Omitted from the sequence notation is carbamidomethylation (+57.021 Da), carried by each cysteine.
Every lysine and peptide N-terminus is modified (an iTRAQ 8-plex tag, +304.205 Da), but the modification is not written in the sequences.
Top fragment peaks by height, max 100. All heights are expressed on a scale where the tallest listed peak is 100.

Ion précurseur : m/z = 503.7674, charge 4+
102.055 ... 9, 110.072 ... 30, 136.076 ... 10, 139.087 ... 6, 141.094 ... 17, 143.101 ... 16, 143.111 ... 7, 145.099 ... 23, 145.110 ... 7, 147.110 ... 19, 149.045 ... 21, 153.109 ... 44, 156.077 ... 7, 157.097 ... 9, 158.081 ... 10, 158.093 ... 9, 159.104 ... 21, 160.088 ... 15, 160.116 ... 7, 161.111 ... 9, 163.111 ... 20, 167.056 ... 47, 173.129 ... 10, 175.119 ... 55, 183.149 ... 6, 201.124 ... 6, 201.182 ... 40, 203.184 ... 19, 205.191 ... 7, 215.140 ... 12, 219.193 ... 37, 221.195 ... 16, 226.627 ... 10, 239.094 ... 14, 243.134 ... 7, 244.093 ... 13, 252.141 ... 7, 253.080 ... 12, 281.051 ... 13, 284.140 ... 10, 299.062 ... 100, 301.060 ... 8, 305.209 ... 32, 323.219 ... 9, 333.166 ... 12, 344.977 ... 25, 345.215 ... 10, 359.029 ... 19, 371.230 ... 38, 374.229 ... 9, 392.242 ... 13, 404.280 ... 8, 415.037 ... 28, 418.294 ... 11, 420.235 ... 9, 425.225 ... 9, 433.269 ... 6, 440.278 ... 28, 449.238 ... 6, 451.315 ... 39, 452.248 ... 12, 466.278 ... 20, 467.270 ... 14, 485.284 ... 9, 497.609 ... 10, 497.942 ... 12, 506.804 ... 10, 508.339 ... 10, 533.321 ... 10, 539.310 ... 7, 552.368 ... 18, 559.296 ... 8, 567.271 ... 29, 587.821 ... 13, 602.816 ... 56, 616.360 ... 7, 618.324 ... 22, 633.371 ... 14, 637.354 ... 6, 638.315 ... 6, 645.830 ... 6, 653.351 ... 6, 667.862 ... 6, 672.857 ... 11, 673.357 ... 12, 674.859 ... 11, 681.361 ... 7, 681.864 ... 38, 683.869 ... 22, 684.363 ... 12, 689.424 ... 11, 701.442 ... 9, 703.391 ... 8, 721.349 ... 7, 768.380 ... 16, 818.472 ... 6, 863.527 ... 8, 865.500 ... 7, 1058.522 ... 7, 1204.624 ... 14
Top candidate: M(ox)DATVNELEHTK
Est. probability: 90%
Close rivals: none
Modifications: oxidation on M1
Molecular formula: C71[13C]14H142N22[15N]2O29S
Monoisotopic mass: 2011.0506 Da
Error: -5.0 ppm
Bonds covered: 10 of 11
Observed mass: 2011.040 Da
Peaks accounted for: 451.315 is y(1), 305.209 is intact tag, 110.072 is immonium H, 567.271 is b(2), 466.278 is y(5)(2+), 552.368 is y(2), 587.821 is y(7)(2+), 452.248 is b(1), 689.424 is y(3), 345.215 is y(3)(2+), 102.055 is immonium E, 721.349 is b(4)-H2O, 637.354 is y(8)(2+), 638.315 is b(3), 818.472 is y(4)

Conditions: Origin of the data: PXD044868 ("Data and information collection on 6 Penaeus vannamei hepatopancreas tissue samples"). The sample is from Penaeus vannamei. Recorded for this sample: material: hepatopancreas; treatment: white spot syndrome virus infection; time: 12 h post infection. The protein sample was treated with trypsin for digestion. Measurements were performed with Q Exactive HF as the instrument.